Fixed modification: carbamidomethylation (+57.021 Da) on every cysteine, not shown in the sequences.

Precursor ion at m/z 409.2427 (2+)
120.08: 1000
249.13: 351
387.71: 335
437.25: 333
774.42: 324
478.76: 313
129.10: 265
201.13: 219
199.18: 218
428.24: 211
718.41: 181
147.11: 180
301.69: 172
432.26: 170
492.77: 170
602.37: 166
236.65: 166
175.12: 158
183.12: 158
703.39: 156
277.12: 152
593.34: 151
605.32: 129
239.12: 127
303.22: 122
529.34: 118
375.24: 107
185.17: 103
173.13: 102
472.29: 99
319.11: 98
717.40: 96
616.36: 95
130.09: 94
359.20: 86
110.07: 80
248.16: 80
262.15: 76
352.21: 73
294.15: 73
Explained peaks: 147.11 y1 +K; 248.16 y2 +T; 605.32 y5 +EDL; 718.41 y6 +I; 130.09 y1-NH3; 294.15 y5-H2O 2+; 185.17 a2
Possible identities:
* VIEDLTK, probability 0.90
Elemental formula: C36H64N8O13
Mass error: +14.1 ppm
Bonds covered: 4 of 6
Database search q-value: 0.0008
From protein: DEAD-box ATP-dependent RNA helicase CshA (cshA, A0AAW9JPV5)
Taxon: Carnobacterium maltaromaticum
Observed mass: 816.471 Da
Order not fixed by the main ion series: E3-L5

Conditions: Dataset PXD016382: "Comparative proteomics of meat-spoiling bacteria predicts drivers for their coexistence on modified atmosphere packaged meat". Proteolysis: trypsin. Tandem mass spectra were obtained on Q Exactive HF-X by means of HCD fragmentation.